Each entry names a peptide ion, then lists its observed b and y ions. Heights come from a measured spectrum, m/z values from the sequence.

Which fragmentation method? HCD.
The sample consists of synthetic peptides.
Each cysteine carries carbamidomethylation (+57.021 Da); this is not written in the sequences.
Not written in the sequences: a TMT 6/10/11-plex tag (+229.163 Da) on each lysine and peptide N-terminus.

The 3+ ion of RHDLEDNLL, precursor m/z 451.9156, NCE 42
132.102  24 y(1)
193.639  1 b(1)++
245.186  1 y(2)
262.169  5 b(2)++
319.682  100 b(3)++
376.224  11 b(4)++
386.271  9 b(1)
440.746  25 b(5)++
498.259  65 b(6)++
523.330  2 b(2)
555.281  26 b(7)++
638.357  7 b(3)
880.484  2 b(5)
995.511  6 b(6)
1109.554  3 b(7)

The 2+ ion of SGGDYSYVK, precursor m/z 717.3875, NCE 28
317.202  17 b(1)
376.276  55 y(1)
475.344  18 y(2)
546.272  100 b(4)
638.407  9 y(3)
709.335  13 b(5)
725.440  21 y(4)
796.367  13 b(6)
888.503  77 y(5)
959.431  25 b(7)
1058.499  28 b(8)
1117.573  13 y(8)

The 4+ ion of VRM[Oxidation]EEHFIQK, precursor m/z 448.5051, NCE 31
243.174  1 b(2)++
252.671  3 y(2)++
309.213  4 y(3)++
343.178  11 b(6)+++
376.276  37 y(1)
381.212  1 b(4)++
392.201  6 b(7)+++
445.734  13 b(5)++
504.334  94 y(2)
514.263  100 b(6)++
587.797  32 b(7)++
617.418  18 y(3)
644.339  5 b(8)++
764.487  2 y(4)
890.460  3 b(5)
1027.519  1 b(6)

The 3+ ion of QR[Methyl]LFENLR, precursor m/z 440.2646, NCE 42
120.081  100 imm(F)
175.119  78 y(1)
264.676  16 b(2)++
288.203  11 y(2)
321.218  7 b(3)++
358.229  36 b(1)
394.753  11 b(4)++
402.246  29 y(3)
459.274  45 b(5)++
481.283  9 y(7)++
516.295  43 b(6)++
531.289  32 y(4)
678.357  49 y(5)
791.441  38 y(6)
917.541  4 b(5)
1031.583  3 b(6)

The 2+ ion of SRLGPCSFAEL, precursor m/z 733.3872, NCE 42
132.102  24 y(1)
261.145  2 y(2)
317.202  7 b(1)
370.734  23 b(5)++
450.750  36 b(6)++
473.303  26 b(2)
479.250  8 y(4)
494.266  100 b(7)++
567.800  92 b(8)++
603.319  52 b(9)++
643.409  9 b(4)
667.840  28 b(10)++
740.462  3 b(5)
900.492  6 b(6)
987.524  22 b(7)
1134.593  11 b(8)
1149.572  7 y(10)
1205.630  7 b(9)
1334.672  3 b(10)

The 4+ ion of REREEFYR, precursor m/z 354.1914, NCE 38
175.119  76 y(1)
193.639  11 b(1)++
224.477  5 b(3)+++
258.161  57 b(2)++
267.491  23 b(4)+++
310.505  24 b(5)+++
336.211  4 b(3)++
338.182  100 y(2)
400.732  5 b(4)++
450.222  10 y(6)++
465.254  7 b(5)++
485.251  40 y(3)
514.743  16 y(7)++
515.314  6 b(2)
614.293  16 y(4)
743.336  10 y(5)

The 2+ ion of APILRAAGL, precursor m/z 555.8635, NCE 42
132.102  15 y(1)
189.123  25 y(2)
260.160  5 y(3)
301.207  91 b(1)
331.198  2 y(4)
390.768  26 b(5)++
398.260  11 b(2)
426.287  4 b(6)++
461.805  4 b(7)++
487.299  9 y(5)
490.316  5 b(8)++
511.344  100 b(3)
600.383  14 y(6)
624.428  31 b(4)
713.467  9 y(7)
810.520  90 y(8)

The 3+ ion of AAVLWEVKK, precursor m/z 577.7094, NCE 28
301.207  25 b(1)
367.270  16 y(2)++
372.244  22 b(2)
376.276  28 y(1)
416.805  100 y(3)++
471.313  24 b(3)
481.326  19 y(4)++
574.366  51 y(5)++
584.397  25 b(4)
630.908  39 y(6)++
678.426  32 b(8)++
680.442  24 y(7)++
715.960  40 y(8)++
733.534  14 y(2)
770.476  8 b(5)
899.519  19 b(6)

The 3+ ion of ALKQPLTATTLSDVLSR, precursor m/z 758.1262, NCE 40
175.119  35 y(1)
262.151  8 y(2)
301.207  42 b(1)
375.235  9 y(3)
386.278  44 b(3)++
414.291  25 b(2)
450.308  100 b(4)++
474.303  83 y(4)
498.834  15 b(5)++
555.376  41 b(6)++
589.330  10 y(5)
605.900  30 b(7)++
641.418  20 b(8)++
676.362  16 y(6)
691.942  16 b(9)++
742.466  22 b(10)++
771.549  10 b(3)
789.446  9 y(7)
799.008  2 b(11)++
890.494  13 y(8)
899.608  11 b(4)
900.038  10 b(13)++
930.044  3 y(15)++
991.542  11 y(9)
1049.630  5 b(16)++
1062.579  12 y(10)
1163.627  18 y(11)
1276.711  3 y(12)
1373.763  19 y(13)
1501.822  3 y(14)

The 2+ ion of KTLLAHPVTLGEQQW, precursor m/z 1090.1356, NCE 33
205.097  12 y(1)
333.156  29 y(2)
461.214  4 y(3)
587.428  37 b(1)
610.400  23 b(7)++
647.278  3 y(5)
659.934  56 b(8)++
688.476  21 b(2)
710.458  32 b(9)++
760.362  6 y(6)
767.000  21 b(10)++
795.511  21 b(11)++
801.560  20 b(3)
860.032  48 b(12)++
861.410  8 y(7)
914.644  39 b(4)
924.061  42 b(13)++
985.681  73 b(5)
988.091  34 b(14)++
1057.531  24 y(9)
1122.740  100 b(6)
1194.590  6 y(10)
1219.793  3 b(7)
1265.627  2 y(11)
1318.861  11 b(8)
1419.909  2 b(9)
1532.993  2 b(10)
1719.057  2 b(12)

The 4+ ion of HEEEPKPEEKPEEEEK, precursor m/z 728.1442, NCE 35
367.229  19 b(1)
376.276  27 y(1)
496.272  17 b(2)
505.318  12 y(2)
604.837  43 b(6)++
625.314  21 b(3)
634.361  14 y(3)
641.026  14 b(10)+++
673.882  20 y(7)++
716.391  26 b(12)+++
717.885  13 b(8)++
719.407  100 y(12)+++
738.403  19 y(8)++
754.357  58 b(4)
762.421  14 y(13)+++
763.404  22 y(4)
782.406  9 b(9)++
802.419  7 b(14)+++
805.435  15 y(14)+++
845.434  7 b(15)+++
848.449  25 y(15)+++
851.451  86 y(10)++
989.499  50 y(6)
1078.606  11 y(12)++

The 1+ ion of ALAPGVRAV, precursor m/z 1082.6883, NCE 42
301.207  99 b(1)
345.224  5 y(3)
414.291  100 b(2)
444.293  2 y(4)
485.328  64 b(3)
582.381  3 b(4)
598.367  9 y(6)
639.403  11 b(5)
669.404  3 y(7)
738.471  3 b(6)
894.572  2 b(7)